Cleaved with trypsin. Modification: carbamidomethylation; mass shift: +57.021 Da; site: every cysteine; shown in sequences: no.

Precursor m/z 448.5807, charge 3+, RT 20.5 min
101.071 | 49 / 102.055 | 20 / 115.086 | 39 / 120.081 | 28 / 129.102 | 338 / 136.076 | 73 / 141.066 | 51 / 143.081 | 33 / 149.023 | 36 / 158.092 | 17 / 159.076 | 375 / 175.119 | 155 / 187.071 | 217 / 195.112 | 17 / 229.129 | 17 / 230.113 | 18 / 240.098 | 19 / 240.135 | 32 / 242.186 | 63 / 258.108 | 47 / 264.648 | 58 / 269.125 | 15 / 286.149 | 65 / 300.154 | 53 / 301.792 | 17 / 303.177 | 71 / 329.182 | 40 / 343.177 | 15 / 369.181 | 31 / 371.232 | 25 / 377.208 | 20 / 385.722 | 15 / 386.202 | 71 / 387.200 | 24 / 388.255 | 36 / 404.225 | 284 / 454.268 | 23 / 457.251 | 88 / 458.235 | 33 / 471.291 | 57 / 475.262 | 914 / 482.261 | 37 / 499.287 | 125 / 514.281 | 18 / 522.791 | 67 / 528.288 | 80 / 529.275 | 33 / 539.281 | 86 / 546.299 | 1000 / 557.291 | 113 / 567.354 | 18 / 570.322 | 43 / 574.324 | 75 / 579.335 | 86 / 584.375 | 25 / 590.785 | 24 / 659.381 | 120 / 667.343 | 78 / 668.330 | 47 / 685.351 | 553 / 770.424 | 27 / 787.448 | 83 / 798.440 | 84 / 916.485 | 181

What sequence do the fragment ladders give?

Given a precursor m/z of 448.5807 and a charge of 3+, the neutral mass equals 1342.720 Da.

y series read C-terminus first; origin at water plus a proton (19.018):
y1 175.119: +156.101 = R
y2 303.177: +128.058 = Q
y3 404.225: +101.048 = T
y4 475.262: +71.037 = A
y5 546.299: +71.037 = A
y6 659.381: +113.082 = L/I
y7 787.448: +128.067 = Q
y8 916.485: +129.037 = E
Going from the last y ion to the whole peptide (MH+): 427.24 = a gap of unknown composition

Reading the b ions from the N-terminus, with a proton (1.007) as the start:
b(n) 187.071: +186.064 = maybe W, or A + D, or E + G; order not shown
b(n) 300.154: +113.083 = L/I
b(n) 557.291: +257.137 = maybe E + K, or R + T; order not shown
b(n) 685.351: +128.060 = Q
b(n) 798.440: +113.089 = L/I

From b 300.154, y 916.485 and the neutral mass: 128.10 = K

What the steps support is <gap 186.064>LKEQLAATQR; they leave the rest open. L is written for L/I.

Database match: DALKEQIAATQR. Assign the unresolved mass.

Gap 186.064 -> DA (186.064)
The peptide's calculated mass is 1342.720 Da.

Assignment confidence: high
Explained peaks:
101.071 → imm Q
102.055 → imm E
115.086 → AA-CO internal
143.081 → AA internal
158.092 → y_1-NH3
159.076 → a_2
175.119 → y_1
187.071 → b_2
229.129 → y_4-H2O 2+
230.113 → TQ internal
240.098 → EQ-H2O internal
242.186 → LK internal
258.108 → EQ internal
264.648 → y_5-H2O 2+
286.149 → y_2-NH3
300.154 → b_3
303.177 → y_2
343.177 → b_6 2+
386.202 → KEQ internal
387.200 → y_3-NH3
404.225 → y_3
457.251 → y_4-H2O
458.235 → y_4-NH3
475.262 → y_4
499.287 → LKEQ internal
514.281 → y_9-NH3 2+
522.791 → y_9 2+
528.288 → y_5-H2O
529.275 → y_5-NH3
539.281 → b_5-H2O
546.299 → y_5
557.291 → b_5
579.335 → y_10 2+
659.381 → y_6
667.343 → b_6-H2O
668.330 → b_6-NH3
685.351 → b_6
787.448 → y_7
798.440 → b_7
916.485 → y_8